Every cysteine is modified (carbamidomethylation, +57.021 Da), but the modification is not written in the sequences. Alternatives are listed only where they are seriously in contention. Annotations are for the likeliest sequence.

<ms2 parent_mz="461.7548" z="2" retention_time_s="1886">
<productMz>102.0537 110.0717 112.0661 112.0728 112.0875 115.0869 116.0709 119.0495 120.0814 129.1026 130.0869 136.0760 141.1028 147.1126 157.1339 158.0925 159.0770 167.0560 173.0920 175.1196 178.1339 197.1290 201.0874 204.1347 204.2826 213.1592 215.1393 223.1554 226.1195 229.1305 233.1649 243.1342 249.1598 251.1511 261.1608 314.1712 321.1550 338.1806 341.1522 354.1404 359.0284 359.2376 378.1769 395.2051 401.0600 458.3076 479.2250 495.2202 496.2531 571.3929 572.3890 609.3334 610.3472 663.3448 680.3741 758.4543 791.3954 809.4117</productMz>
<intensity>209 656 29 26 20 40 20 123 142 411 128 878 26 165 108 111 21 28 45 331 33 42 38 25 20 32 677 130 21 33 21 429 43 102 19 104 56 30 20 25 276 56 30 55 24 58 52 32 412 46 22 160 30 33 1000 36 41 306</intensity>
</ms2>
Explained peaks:
102.0537,imm. E
112.0875,imm. R-NH3
136.0760,imm. Y
158.0925,y1-NH3
159.0770,internal TG
173.0920,internal EA-CO
175.1196,y1
201.0874,internal EA
215.1393,a2
243.1342,b2
314.1712,b3
321.1550,y2-NH3
338.1806,y2
378.1769,y3-NH3
395.2051,y3
479.2250,y4-NH3
496.2531,y4
609.3334,y5
663.3448,y6-NH3
680.3741,y6
791.3954,y7-H2O
809.4117,y7
Call: LEAITGYR
Certainty: almost certain
Chemical formula: C41H67N11O13
Explained intensity: 62%
Cleavages seen: 7 of 7
Source protein: thymidine phosphorylase (pdp, S6A0K3)
Location: 129-136
Observed mass: 921.495 Da
Stretches of unproven order: none
Likely also present: HLEDKGEIVIAR [z=3] - b2 251.1511, y3 359.2376, y4 458.3076, b4 495.2202, y5 571.3929

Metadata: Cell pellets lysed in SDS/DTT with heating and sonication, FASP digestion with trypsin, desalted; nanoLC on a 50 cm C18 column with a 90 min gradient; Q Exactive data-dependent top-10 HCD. Experimental condition: organism: Treponema pedis; material: cell pellet. Proteolysis: trypsin. MS/MS acquired on Q Exactive.